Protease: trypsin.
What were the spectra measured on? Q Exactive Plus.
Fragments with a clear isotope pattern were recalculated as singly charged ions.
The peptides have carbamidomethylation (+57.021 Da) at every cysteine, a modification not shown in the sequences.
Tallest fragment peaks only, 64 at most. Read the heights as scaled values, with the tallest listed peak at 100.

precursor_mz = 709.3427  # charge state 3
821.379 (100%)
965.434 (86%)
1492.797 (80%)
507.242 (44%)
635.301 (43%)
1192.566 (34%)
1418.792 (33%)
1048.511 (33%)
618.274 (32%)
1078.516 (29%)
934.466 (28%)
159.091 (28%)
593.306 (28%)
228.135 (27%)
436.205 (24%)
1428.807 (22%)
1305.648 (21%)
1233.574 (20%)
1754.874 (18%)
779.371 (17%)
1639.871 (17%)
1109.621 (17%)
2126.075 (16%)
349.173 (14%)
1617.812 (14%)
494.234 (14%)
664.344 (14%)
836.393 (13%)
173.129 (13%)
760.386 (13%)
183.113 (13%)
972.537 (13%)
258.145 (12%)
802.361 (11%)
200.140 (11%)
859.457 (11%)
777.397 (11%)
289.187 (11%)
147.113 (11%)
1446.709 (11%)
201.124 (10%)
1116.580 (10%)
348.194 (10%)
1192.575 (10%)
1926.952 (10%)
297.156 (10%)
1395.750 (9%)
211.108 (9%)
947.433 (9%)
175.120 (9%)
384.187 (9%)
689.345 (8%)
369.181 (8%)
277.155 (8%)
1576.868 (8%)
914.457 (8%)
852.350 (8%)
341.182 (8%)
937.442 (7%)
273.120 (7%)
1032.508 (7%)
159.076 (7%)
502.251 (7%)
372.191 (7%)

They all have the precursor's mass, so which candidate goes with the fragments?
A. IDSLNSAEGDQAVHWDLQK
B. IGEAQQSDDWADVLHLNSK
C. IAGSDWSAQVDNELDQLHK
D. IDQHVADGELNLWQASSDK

Result: D, IDQHVADGELNLWQASSDK. For the b and y ions, the match counts are 1 for A, 2 for B, 1 for C and 18 for D.

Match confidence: 0.99
Ion assignments:
147.113 y1 +K
349.173 y3 +SD
436.205 y4 +S
507.242 y5 +A
635.301 y6 +Q
821.379 y7 +W
934.466 y8 +L
1048.511 y9 +N
494.234 b4
593.306 b5 +V
297.156 b5(2+)
664.344 b6 +A
779.371 b7 +D
836.393 b8 +G
965.434 b9 +E
1078.516 b10 +L
1192.566 b11 +N
1305.648 b12 +L
618.274 y6-17
211.108 b2-18
947.433 b9-18
201.124 a2
937.442 a9
159.076 internal AS
200.140 internal LN-28
228.135 internal LN
159.091 immonium W